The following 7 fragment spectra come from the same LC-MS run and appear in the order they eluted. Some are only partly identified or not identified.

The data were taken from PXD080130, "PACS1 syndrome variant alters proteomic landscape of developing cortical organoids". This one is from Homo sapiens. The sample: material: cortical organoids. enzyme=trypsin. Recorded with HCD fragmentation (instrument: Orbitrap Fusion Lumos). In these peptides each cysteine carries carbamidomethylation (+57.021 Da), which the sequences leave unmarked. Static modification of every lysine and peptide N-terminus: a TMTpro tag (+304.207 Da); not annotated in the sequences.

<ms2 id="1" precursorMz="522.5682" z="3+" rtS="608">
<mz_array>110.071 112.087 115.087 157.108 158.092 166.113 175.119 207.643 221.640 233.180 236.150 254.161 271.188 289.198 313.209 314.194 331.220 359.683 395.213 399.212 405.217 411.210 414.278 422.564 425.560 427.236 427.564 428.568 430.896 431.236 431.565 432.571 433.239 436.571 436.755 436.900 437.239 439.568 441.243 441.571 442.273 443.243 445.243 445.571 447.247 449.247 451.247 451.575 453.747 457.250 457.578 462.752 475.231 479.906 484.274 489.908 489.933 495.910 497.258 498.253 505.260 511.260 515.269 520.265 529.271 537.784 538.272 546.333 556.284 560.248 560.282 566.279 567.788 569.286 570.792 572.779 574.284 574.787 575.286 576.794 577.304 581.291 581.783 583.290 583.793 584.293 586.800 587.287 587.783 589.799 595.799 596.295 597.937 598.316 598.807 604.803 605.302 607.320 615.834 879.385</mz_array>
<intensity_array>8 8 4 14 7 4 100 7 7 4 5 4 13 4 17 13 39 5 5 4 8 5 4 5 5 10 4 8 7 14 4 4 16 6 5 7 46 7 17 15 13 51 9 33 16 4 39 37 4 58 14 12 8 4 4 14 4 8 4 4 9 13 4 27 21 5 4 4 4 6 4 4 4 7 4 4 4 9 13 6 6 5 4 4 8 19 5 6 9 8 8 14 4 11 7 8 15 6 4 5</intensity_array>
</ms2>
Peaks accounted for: 175.12: y1, 331.22: y2, 313.21: y2-H2O, 489.91: precursor-H3PO4+++, 157.11: y1-H2O, 442.27: b1, 314.19: y2-NH3, 110.07: immonium H, 112.09: immonium R-NH3, 221.64: b1++, 158.09: y1-NH3, 414.28: a1, 166.11: y2++, 515.27: y4-H3PO4
Call: HS[Phospho]SRTS[Phospho]DRR
Est. probability: 0.30
Not ruled out: HSS[Phospho]RTS[Phospho]DRR - 0.20; HS[Phospho]SRT[Phospho]SDRR - 0.10; HSSRT[Phospho]S[Phospho]DRR - 0.10

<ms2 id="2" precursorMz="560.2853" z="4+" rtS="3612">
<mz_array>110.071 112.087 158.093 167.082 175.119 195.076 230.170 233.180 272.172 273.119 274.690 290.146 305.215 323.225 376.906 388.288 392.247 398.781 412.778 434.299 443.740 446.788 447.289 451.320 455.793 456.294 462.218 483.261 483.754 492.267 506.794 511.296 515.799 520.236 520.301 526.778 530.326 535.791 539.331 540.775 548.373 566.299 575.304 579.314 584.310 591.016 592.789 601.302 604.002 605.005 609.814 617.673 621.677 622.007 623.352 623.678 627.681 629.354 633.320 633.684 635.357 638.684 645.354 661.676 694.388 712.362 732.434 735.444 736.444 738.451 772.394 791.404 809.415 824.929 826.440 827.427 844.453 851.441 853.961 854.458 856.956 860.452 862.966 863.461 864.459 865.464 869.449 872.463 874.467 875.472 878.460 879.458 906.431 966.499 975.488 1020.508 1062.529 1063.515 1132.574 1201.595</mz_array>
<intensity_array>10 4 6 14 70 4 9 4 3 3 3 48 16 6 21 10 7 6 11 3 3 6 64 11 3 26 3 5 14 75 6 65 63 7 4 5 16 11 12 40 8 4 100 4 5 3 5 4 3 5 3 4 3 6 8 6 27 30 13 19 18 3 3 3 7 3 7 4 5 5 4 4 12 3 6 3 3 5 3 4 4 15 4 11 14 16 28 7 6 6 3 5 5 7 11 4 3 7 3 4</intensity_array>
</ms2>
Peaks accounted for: 575.30: y10-H3PO4++, 492.27: y8++, 175.12: y1, 447.29: b3-H3PO4++, 290.15: y2, 869.45: y7-NH3, 305.22: tag ion, 483.75: y8-NH3++, 633.32: y5, 412.78: b2++, 535.79: precursor-H3PO4++++, 694.39: int. PPRLTE, 392.25: b1, 966.50: y8-NH3, 520.24: y4, 158.09: y1-NH3, 483.26: y8-H2O++, 851.44: b9-NH3++, 526.78: y9-H3PO4++, 112.09: immonium R-NH3, 579.31: b5-H3PO4++, 772.39: y6-NH3, 712.36: int. PRLTED, 273.12: y2-NH3, 443.74: y7++
Call: SKS[Phospho]PS[Phospho]PPRLTEDR
Est. probability: 0.99

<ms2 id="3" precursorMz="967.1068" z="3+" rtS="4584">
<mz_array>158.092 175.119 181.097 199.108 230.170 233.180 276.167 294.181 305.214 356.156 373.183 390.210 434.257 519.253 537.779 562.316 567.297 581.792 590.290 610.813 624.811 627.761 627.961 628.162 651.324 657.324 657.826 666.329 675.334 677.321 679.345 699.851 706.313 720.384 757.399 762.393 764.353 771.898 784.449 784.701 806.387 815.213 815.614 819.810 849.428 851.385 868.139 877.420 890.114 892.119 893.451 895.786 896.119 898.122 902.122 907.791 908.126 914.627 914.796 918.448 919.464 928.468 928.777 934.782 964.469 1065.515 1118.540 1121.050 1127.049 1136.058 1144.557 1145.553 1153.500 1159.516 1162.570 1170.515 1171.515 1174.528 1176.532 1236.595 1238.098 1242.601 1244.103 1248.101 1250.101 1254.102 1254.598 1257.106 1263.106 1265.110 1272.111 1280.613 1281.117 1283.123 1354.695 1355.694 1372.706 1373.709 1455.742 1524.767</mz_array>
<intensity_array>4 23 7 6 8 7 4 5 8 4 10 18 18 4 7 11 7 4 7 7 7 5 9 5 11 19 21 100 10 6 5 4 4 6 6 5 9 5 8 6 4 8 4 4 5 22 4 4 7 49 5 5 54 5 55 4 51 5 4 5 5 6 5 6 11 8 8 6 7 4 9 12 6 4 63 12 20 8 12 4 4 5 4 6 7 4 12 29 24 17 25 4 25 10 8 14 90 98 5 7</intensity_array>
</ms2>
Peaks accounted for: 1373.71: y13 M+1, 1372.71: y13, 1162.57: y11, 175.12: y1, 851.39: y8, 434.26: b1, 390.21: y3, 1145.55: y11-NH3, 964.47: y9, 562.32: b2, 373.18: y3-NH3, 764.35: y7, 1144.56: y11-H2O, 1354.70: y13-H2O, 1065.52: y10, 305.21: tag ion, 624.81: b9-H3PO4++, 537.78: b7-H3PO4++, 590.29: y5, 677.32: y6, 720.38: b4, 918.45: b6-H3PO4, 893.45: y17-H3PO4++, 771.90: y15-H3PO4++, 1455.74: y14-H3PO4, 849.43: b5, 276.17: y2, 581.79: y11++, 519.25: y4, 158.09: y1-NH3
Call: EQGTES[Phospho]RSST[Phospho]PLPTISSSAENTR
Est. probability: 0.90

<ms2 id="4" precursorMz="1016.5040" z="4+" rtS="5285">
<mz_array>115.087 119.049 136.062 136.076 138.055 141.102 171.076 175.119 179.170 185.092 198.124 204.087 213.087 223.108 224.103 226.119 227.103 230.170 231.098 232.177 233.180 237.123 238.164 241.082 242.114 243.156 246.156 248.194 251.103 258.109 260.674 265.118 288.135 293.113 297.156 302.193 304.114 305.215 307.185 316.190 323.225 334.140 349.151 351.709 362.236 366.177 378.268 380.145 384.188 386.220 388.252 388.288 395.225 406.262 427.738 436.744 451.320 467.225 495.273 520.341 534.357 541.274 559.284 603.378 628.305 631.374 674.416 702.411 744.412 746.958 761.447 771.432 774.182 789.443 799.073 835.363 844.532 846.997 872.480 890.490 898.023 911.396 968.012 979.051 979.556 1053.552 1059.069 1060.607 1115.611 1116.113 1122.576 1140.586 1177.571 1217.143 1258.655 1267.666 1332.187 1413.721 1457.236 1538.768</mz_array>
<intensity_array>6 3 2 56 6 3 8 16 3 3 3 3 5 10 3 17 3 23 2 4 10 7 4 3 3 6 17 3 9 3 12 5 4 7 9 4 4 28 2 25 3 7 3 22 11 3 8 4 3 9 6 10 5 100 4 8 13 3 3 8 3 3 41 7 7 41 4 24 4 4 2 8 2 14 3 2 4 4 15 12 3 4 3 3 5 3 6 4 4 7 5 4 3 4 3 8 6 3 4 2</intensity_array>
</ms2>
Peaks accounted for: 406.26: b1, 136.08: immonium Y, 559.28: y5, 631.37: b3, 305.22: tag ion, 702.41: b4, 246.16: y2, 226.12: int. PQ, 175.12: y1, 872.48: b6-H2O, 789.44: b5, 890.49: b6, 223.11: y4-NH3++, 297.16: int. PQA, 251.10: int. YS, 771.43: b5-H2O, 378.27: a1, 1116.11: y14-H3PO4++ M+1, 237.12: int. TY-CO, 603.38: a3, 293.11: int. YE, 628.31: y6-H3PO4, 1059.07: y13-H3PO4++, 265.12: int. TY, 1122.58: b8-H2O, 213.09: int. ET-H2O, 979.56: y12-H3PO4++ M+1, 674.42: a4, 1140.59: b8, 1060.61: y7-H3PO4, 380.15: int. SYE, 847.00: y10-H3PO4++, 746.96: y8-H3PO4++, 304.11: int. TSD, 1115.61: y14-H3PO4++, 541.27: y5-H2O, 1053.55: b7, 979.05: y12-H3PO4++, 384.19: int. PQAS, 198.12: int. PQ-CO, 185.09: int. PS, 231.10: int. ET, 761.45: a5
Call: TPQASTYSYETSDLCYTAEKKS[Phospho]PSEAR
Est. probability: 0.98

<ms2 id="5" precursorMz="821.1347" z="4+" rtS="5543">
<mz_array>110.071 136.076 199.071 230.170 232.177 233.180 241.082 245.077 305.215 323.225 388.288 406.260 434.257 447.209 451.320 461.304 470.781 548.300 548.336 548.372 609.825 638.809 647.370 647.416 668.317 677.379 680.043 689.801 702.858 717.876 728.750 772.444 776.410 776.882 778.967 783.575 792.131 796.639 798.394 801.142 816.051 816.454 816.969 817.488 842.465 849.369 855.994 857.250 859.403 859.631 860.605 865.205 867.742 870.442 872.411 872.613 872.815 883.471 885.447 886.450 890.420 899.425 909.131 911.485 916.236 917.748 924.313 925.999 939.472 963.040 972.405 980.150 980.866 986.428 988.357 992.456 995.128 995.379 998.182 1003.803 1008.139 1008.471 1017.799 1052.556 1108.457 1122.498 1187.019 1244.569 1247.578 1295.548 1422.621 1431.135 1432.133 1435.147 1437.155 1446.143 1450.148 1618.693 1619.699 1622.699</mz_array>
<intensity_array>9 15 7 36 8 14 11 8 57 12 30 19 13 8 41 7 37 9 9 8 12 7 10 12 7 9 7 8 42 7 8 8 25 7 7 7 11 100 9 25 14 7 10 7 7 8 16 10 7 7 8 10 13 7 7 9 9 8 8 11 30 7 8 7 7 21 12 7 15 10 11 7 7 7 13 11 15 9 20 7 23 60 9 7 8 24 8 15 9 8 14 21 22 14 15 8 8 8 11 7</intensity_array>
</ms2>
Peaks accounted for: 796.64: precursor-H3PO4++++, 305.22: tag ion, 702.86: y9++, 451.32: y1, 470.78: y5++, 890.42: b12-H3PO4++, 776.41: b4, 1122.50: b16-H3PO4++, 406.26: y4++, 136.08: immonium Y, 939.47: b5, 434.26: b1, 647.42: y3-NH3, 609.83: y7++, 647.37: b3, 798.39: b10++, 548.30: b2, 1187.02: b17-H3PO4++, 1052.56: b6, 911.49: a5, 859.40: y12-H3PO4++
Call: ENVEYIEREES[Phospho]DGEYDEFGRK
Est. probability: 0.99

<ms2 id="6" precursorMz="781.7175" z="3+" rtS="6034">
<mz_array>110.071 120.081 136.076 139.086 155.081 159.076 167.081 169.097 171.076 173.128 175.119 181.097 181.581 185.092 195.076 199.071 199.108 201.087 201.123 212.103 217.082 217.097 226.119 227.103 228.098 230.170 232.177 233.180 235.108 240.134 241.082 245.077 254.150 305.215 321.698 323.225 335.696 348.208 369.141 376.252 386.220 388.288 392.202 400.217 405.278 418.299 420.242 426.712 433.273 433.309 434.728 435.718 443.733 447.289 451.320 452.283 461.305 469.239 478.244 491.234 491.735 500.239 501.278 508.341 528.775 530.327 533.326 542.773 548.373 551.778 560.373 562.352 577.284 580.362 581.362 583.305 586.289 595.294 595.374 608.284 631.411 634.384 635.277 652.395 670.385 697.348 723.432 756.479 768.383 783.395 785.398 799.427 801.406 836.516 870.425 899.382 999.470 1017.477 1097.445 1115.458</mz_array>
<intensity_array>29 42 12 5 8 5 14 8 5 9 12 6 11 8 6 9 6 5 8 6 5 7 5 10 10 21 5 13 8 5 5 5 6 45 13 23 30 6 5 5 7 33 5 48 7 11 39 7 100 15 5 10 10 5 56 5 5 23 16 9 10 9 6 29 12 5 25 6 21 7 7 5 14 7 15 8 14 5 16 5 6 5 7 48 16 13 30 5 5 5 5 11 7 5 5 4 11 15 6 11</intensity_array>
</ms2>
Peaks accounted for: 433.27: b1, 451.32: y1, 652.40: y4, 305.22: tag ion, 120.08: immonium F, 723.43: y5, 508.34: y2, 595.37: y3, 433.31: y1-H2O, 1017.48: b7-H3PO4, 1115.46: b7, 801.41: b5-H3PO4, 405.28: a1, 1097.45: b7-H2O, 836.52: y6, 634.38: y4-H2O, 530.33: b2, 899.38: b5
Call: QPS[Phospho]SDSEFSASLAGSGK
Est. probability: 0.55
Not ruled out: QPSS[Phospho]DSEFSASLAGSGK - 0.40

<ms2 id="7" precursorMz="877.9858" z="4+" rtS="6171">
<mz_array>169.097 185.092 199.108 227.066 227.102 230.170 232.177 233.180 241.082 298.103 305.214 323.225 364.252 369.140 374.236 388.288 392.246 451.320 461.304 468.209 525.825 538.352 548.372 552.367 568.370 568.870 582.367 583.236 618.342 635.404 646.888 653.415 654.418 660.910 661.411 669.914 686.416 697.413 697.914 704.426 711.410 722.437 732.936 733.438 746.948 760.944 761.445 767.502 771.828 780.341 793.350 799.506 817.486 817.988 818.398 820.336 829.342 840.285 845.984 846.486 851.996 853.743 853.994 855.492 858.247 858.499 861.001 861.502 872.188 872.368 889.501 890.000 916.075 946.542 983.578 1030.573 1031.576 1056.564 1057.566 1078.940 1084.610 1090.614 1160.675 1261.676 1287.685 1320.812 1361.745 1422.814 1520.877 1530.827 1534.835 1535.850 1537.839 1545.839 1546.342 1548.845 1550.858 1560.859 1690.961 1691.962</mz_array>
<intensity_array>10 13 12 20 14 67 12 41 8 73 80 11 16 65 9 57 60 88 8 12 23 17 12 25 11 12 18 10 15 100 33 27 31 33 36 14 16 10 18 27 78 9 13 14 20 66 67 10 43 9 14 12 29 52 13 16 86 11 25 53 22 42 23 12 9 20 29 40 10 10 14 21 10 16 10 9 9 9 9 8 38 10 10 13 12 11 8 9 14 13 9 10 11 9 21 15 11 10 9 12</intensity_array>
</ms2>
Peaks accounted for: 635.40: y3, 451.32: y1, 305.21: tag ion, 711.41: b7++, 761.45: b8++ M+1, 760.94: b8++, 392.25: b1, 817.99: b9++ M+1, 861.50: b10++ M+1, 661.41: y7-H3PO4++ M+1, 660.91: y7-H3PO4++, 646.89: b6++, 861.00: b10++, 817.49: b9++, 704.43: y4-H3PO4, 845.98: y11-H3PO4++, 525.83: b4++, 852.00: b10-H2O++, 890.00: y12-H3PO4++ M+1, 582.37: b5++, 538.35: y2, 364.25: a1, 618.34: b3, 733.44: y9-H3PO4++ M+1, 889.50: y12-H3PO4++, 1520.88: b8, 732.94: y9-H3PO4++, 1691.96: y11-H3PO4 M+1, 468.21: int. PEGSP, 568.87: y5-H3PO4++, 1320.81: y7-H3PO4, 1690.96: y11-H3PO4, 1031.58: int. PEKIEE M+1, 1030.57: int. PEKIEE, 461.30: a2
Call: SPEKIEEVLSPEGSPSKS[Phospho]PSK
Est. probability: 0.55
Not ruled out: SPEKIEEVLSPEGS[Phospho]PSKSPSK - 0.30; SPEKIEEVLSPEGSPS[Phospho]KSPSK - 0.15